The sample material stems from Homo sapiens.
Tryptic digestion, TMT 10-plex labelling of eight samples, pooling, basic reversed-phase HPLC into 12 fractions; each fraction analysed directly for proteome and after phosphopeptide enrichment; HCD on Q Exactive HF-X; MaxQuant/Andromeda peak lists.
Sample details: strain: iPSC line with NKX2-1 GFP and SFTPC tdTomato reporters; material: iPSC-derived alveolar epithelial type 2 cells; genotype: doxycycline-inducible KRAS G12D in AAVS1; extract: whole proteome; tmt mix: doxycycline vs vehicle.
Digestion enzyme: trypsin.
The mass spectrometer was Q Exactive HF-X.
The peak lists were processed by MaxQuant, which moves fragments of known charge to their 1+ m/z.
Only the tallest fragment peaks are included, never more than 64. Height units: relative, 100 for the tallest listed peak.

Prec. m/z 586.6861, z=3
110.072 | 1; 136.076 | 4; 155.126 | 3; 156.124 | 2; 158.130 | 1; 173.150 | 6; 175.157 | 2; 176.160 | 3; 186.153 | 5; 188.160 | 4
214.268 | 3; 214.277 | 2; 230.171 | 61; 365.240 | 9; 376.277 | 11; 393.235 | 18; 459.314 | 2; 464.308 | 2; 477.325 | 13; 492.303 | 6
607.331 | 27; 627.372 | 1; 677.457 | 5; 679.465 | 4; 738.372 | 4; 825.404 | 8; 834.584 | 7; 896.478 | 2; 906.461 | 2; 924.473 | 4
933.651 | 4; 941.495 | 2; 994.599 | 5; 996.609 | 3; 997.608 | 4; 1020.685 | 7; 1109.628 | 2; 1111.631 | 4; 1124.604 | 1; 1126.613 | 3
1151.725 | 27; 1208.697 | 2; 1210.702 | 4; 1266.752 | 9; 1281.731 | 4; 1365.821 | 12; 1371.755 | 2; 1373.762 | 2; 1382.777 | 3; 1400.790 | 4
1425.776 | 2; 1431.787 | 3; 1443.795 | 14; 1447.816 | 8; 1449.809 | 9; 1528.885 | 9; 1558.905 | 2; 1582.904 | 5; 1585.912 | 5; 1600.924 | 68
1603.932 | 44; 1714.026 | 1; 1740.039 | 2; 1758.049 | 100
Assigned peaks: 376.277 y1 | 477.325 y2 | 834.584 y3 | 933.651 y4 | 1020.685 y5 | 1151.725 y6 | 1266.752 y7 | 1365.821 y8 | 393.235 b1 | 492.303 b2 | 607.331 b3 | 738.372 b4 | 825.404 b5 | 924.473 b6 | 1281.731 b7 | 1382.777 b8 | 459.314 y2-18 | 906.461 b6-18 | 365.240 a1 | 464.308 a2 | 896.478 a6 | 1758.049 prec | 136.076 imm Y | 230.171 cleaved tag
Shortlist: {"(+229.16)-YVDMSVK(+229.16)TK(+229.16)": "confident"}
Elemental formula: C71[13C]12H139N14[15N]3O21S | Precursor error: -0.1 ppm | Matched intensity: 57% | Backbone bonds with an ion: 8 of 8 | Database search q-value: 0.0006 | Protein's organism: Homo sapiens | Measured neutral mass: 1757.036 Da | Residues the ladder does not order: none